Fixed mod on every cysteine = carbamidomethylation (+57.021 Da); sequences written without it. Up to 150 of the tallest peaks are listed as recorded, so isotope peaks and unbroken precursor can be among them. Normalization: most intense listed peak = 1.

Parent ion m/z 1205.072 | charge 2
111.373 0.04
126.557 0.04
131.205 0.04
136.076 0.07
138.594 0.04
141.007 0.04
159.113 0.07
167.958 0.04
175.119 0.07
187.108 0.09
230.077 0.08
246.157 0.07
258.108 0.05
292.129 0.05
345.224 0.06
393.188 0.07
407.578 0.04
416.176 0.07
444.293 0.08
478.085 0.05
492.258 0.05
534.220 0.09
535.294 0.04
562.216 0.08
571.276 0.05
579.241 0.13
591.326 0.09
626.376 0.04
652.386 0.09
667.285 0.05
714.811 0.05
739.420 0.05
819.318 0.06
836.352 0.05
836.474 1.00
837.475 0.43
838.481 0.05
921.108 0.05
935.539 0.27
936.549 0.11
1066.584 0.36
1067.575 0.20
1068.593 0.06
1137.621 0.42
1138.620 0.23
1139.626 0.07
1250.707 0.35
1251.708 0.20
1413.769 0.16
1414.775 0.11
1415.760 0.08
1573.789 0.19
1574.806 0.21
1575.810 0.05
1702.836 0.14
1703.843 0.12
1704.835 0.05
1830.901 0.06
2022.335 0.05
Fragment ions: immonium Y 136.076 | a(2) 159.113 | y(1) 175.119 | b(2) 187.108 | internal-DN 230.077 | y(2) 246.157 | internal-QE 258.108 | internal-YQ 292.129 | y(3) 345.224 | internal-PSHA 393.188 | b(4) 416.176 | y(4) 444.293 | internal-PSHAV 492.258 | b(5)-NH3 562.216 | b(5) 579.241 | internal-PSHAVV 591.326 | y(6) 652.386 | y(7) 739.420 | b(7)-NH3 819.318 | y(8) 836.474 | y(8) M+1 837.475 | y(8) M+2 838.481 | y(9) 935.539 | y(9) M+1 936.549 | y(10) 1066.584 | y(11) 1137.621 | y(11) M+1 1138.620 | y(11) M+2 1139.626 | y(12) 1250.707 | y(12) M+1 1251.708 | y(13) 1413.769 | y(13) M+1 1414.775 | y(14) 1573.789 | y(15) 1702.836 | y(15) M+1 1703.843 | y(15) M+2 1704.835 | y(16) 1830.901
Candidate: SVDNYQECYLAMVPSHAVVAR
ID confidence: secure, 99%
Modifications: only the fixed ones
Calculated monoisotopic mass: 2408.1253 Da
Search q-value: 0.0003
Observed mass: 2408.129 Da
Order not shown by the fragments: S1-V2, D3-N4, H16-A17

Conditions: Protease for the digest: trypsin. Recorded on Q Exactive.